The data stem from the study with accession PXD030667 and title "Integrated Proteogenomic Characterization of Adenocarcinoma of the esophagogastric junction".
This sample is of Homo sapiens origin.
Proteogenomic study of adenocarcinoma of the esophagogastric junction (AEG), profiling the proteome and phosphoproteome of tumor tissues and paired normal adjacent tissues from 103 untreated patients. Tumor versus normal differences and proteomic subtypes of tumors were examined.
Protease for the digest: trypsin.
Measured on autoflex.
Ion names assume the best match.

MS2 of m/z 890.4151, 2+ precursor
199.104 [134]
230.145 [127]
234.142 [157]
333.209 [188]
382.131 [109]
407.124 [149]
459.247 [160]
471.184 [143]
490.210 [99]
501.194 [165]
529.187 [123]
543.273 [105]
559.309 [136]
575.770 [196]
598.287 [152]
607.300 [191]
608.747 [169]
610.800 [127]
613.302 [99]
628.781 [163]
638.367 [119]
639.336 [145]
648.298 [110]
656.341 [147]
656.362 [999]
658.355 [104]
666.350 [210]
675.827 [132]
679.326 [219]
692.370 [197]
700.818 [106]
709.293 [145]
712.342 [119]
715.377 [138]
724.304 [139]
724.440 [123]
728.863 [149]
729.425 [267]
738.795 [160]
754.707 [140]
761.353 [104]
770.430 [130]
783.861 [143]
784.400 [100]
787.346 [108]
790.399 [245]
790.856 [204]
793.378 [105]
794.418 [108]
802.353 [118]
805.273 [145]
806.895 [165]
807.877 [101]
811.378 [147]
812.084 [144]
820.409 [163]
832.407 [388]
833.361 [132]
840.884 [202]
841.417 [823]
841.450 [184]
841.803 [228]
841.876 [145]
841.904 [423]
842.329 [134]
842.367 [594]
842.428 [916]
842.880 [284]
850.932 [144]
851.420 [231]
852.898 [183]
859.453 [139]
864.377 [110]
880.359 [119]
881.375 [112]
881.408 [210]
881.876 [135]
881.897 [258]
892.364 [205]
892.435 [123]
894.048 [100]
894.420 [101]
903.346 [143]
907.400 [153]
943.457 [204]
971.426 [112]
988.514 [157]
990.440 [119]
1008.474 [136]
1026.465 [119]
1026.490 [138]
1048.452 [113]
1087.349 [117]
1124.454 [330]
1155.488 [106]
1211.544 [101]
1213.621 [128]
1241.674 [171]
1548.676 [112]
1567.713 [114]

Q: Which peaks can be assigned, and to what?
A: y_2 (234.142), y_3 (333.209), y_5 (559.309), y_6 (656.362), y_11^2 (675.827), y_13^2 (783.861), b_7 (787.346), b_8 (943.457), b_9 (1124.454), b_12^2 (724.304), y_6-NH3 (639.336), y_13-H2O (1548.676), y_14-H3PO4^2 (784.400), b_9-H3PO4 (1026.490), b_11-H3PO4^2 (610.800), parent-H3PO4^2 (841.417), parent-H2O^2 (881.408), parent-NH3^2 (881.897)

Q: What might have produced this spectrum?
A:
- NVSEELDRT[Phospho]PPEVSK - 0.95

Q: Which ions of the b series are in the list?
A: b7, b8, b9 and b12.

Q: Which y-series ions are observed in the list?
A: y2, y3, y5, y6, y11 and y13.

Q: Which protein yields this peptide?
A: Splicing factor 3B subunit 3 (SF3B3, Q15393), residues 1192 to 1206.

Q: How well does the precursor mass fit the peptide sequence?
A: Theoretical m/z = 890.4117, thus error = +3.9 ppm.